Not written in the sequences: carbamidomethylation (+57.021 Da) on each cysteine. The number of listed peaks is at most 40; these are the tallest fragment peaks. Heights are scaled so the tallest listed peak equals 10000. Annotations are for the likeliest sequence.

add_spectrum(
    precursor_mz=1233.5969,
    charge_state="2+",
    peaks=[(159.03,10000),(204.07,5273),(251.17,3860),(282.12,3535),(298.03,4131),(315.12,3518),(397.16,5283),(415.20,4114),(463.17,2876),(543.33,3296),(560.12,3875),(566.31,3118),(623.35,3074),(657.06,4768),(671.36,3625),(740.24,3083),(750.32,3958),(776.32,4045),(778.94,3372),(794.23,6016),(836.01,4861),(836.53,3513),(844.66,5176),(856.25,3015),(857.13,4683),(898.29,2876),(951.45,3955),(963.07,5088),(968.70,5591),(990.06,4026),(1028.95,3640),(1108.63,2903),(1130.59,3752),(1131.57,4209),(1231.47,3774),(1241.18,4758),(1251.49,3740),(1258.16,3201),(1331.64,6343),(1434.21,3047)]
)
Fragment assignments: y(3)+ (397.16); y(5)+ (623.35); y(10)+ (1130.59); y(11)+ (1231.47); b(3)+ (415.20); b(4)+ (543.33); imm. W (159.03)
First choice: LDWQPTTYTETGGDYDIIHIK
Match probability: 0.90
Modified residues: none
Error: +1.7 ppm
Matched intensity: 20%
Cleavages seen: 6 of 20
Residues whose order the peaks leave open: L1-W3, P5-E10, G12-D16, H19-K21

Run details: Sample origin: Trichodesmium erythraeum IMS101. Conditions of this sample: strain: IMS101. Proteins were subjected to digestion with trypsin. Run on Orbitrap Fusion. The fragment scans are low resolution (about ±0.5 m/z).